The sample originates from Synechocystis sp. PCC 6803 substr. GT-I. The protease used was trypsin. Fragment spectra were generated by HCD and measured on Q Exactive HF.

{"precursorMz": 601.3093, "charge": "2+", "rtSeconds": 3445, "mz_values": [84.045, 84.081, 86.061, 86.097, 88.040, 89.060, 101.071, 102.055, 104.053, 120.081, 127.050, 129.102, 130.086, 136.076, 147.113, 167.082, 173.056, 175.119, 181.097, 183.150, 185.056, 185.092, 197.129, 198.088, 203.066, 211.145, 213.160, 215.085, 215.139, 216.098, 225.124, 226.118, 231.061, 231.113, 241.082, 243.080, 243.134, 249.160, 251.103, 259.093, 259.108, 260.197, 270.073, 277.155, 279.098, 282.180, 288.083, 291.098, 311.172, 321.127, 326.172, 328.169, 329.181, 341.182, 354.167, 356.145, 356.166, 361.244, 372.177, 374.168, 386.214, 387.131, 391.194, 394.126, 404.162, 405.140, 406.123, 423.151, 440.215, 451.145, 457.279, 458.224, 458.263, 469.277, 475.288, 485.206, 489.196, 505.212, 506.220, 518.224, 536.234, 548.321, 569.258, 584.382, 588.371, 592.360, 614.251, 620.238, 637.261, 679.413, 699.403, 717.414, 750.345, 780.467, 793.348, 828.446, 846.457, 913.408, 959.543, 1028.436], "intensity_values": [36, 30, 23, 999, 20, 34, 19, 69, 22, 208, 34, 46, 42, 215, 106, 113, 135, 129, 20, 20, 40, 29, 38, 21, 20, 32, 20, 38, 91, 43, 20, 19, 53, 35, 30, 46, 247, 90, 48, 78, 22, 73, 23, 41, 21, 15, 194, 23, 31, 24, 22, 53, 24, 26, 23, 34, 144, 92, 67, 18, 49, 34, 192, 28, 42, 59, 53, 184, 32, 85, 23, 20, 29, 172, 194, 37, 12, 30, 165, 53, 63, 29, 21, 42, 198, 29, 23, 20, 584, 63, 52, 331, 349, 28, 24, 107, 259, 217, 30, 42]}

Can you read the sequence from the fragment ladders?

Given a precursor m/z of 601.3093 and a charge of 2+, the neutral mass equals 1200.604 Da.

In the y series, reading runs from the C-terminus and begins at water plus a proton (19.018):
y1 147.113: +128.095 = K
y2 260.197: +113.084 = L/I
y3 361.244: +101.047 = T
y4 475.288: +114.044 = N
y5 588.371: +113.083 = L/I
y6 717.414: +129.043 = E
y7 846.457: +129.043 = E
y8 959.543: +113.086 = L/I
Gap between the last y ion and the whole peptide (MH+): 242.07 = a gap (residues unknown)

The b ladder begins at 1.007 (a proton) and is read from the N-terminus:
b(n) 243.080: +242.073 = a gap (residues unknown)
b(n) 356.166: +113.086 = L/I
b(n) 485.206: +129.040 = E
b(n) 614.251: +129.045 = E

Result: (242.073 Da)LEELNTLK, incomplete where a mass is shown. Any L could be I.

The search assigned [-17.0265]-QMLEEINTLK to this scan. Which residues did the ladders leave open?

[-17.0265]-QM weighs 242.073, for the gap of 242.073.
Peptide mass: 1200.606 Da (calculated).

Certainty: very strong, 99%
Interpreted peaks: a1 at 84.045 | imm. K-NH3 at 84.081 | imm. L/I at 86.097 | imm. Q at 101.071 | imm. E at 102.055 | imm. M at 104.053 | y1-H2O at 129.102 | y1-NH3 at 130.086 | y1 at 147.113 | a2 at 215.085 | b2 at 243.080 | y2 at 260.197 | INT-H2O internal at 311.172 | a3 at 328.169 | INT internal at 329.181 | LEE-H2O internal at 354.167 | b3 at 356.166 | y3 at 361.244 | LEE internal at 372.177 | y4-H2O at 457.279 | EINT internal at 458.224 | y4-NH3 at 458.263 | y4 at 475.288 | b4 at 485.206 | y5 at 588.371 | b5 at 614.251 | y6-H2O at 699.403 | y6 at 717.414 | y7-H2O at 828.446 | y7 at 846.457 | y8 at 959.543